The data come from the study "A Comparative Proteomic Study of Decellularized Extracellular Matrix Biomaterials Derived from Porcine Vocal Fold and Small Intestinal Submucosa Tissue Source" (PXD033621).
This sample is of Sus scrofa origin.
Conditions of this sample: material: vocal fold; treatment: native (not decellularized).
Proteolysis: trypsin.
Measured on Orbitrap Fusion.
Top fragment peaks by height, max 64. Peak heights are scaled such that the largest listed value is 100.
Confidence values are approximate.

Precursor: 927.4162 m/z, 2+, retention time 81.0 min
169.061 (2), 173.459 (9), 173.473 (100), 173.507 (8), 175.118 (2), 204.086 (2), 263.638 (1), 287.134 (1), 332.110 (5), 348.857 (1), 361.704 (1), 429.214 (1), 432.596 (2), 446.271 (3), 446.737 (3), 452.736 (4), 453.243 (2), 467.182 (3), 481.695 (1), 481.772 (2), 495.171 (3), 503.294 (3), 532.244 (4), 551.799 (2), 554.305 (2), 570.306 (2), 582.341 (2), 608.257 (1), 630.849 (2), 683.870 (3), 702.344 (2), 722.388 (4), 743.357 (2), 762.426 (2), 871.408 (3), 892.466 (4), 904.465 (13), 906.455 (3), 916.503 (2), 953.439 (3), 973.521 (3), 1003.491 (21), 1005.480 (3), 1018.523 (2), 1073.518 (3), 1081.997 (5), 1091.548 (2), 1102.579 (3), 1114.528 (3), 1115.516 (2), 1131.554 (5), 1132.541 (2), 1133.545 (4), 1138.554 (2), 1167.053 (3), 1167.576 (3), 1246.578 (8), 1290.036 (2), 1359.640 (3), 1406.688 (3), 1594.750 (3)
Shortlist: {"TDDYLDQPC[Carboxymethyl]LETINR": "firm"}
Explained intensity: 18%
Backbone bonds with an ion: 7 of 14
Peak annotations:
y1	175.12
b3	332.11
b4	495.17
y4	503.29
b5	608.26
y8	1003.49
y9-NH3	1114.53
y9	1131.55
y10	1246.58
y11	1359.64